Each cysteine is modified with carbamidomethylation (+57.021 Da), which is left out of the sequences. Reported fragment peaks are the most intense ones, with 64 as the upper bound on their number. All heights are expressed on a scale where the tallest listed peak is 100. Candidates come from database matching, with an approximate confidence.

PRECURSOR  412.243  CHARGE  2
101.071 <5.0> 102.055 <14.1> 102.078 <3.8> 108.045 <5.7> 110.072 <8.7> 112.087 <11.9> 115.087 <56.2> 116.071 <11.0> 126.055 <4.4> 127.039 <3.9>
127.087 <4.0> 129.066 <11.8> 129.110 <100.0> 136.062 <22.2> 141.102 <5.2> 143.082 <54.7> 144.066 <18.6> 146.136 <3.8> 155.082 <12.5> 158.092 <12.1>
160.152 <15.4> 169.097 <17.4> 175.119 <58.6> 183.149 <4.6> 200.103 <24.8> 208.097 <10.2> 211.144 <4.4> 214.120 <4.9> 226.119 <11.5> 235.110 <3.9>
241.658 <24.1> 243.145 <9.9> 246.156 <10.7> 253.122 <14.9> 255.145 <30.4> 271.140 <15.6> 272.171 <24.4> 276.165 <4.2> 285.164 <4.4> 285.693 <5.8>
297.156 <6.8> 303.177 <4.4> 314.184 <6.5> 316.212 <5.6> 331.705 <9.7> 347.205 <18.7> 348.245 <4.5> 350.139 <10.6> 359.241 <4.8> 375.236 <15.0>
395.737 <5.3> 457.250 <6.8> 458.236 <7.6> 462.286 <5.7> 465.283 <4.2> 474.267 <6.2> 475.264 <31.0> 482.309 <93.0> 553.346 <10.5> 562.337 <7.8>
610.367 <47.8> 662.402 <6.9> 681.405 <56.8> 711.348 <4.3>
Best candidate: AAAGAPLPR (prob. 99%)
Modifications: none
Theoretical neutral mass: 822.4712 Da
Explained intensity: 58%
From protein: Na(+)/H(+) exchange regulatory cofactor NHE-RF1 (NHERF1, O14745)
Protein positions: 5-13
Taxon: Homo sapiens
Specificity: one end was not made by the enzyme
Assignments: 101.071: AG-CO internal, 112.087: immonium R-NH3, 115.087: a2, 129.066: AG internal, 141.102: AP-CO internal, 143.082: b2, 158.092: y1-NH3, 169.097: AP internal, 175.119: y1, 183.149: PL-CO internal, 200.103: AAG internal, 211.144: PL internal, 214.120: b3, 226.119: GAP internal, 241.658: y4 2+, 243.145: a4, 255.145: y2-NH3, 271.140: b4, 272.171: y2, 297.156: AGAP internal, 465.283: y4-NH3, 482.309: y4, 553.346: y5, 610.367: y6, 681.405: y7

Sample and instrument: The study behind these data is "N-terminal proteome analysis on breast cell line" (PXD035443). Organism(s): Homo sapiens. Sample details: material: cells; extract: N-terminal peptide enrichment; fraction: high-pH reversed-phase fraction 04. The sample was digested using trypsin. Mass spectrometer: Q Exactive. Fragmentation method: HCD.